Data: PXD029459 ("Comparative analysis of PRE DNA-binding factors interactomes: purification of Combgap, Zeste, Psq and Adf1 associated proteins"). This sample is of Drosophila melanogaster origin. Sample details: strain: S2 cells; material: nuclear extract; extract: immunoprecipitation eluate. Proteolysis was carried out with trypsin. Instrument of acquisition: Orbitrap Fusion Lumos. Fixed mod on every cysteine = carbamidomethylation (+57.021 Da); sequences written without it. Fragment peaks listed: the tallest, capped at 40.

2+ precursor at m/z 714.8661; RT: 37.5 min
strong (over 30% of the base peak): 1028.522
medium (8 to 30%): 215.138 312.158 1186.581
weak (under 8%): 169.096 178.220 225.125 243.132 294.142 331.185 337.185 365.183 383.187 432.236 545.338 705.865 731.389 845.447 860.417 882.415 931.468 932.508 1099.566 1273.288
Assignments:
y7: 731.389
y9: 931.468
y10: 1028.522
y11: 1099.566
y12: 1186.581
b2: 243.132
b2-H2O: 225.125
b3-H2O: 312.158
b4-H2O: 383.187
a2: 215.138
int. AP: 169.096
ID: ELSAPAEADLGEVK (prob. 90%)
Modified residues: none
Intensity explained: 79%
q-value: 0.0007
Protein's organism: Drosophila melanogaster
Observed mass: 1427.718 Da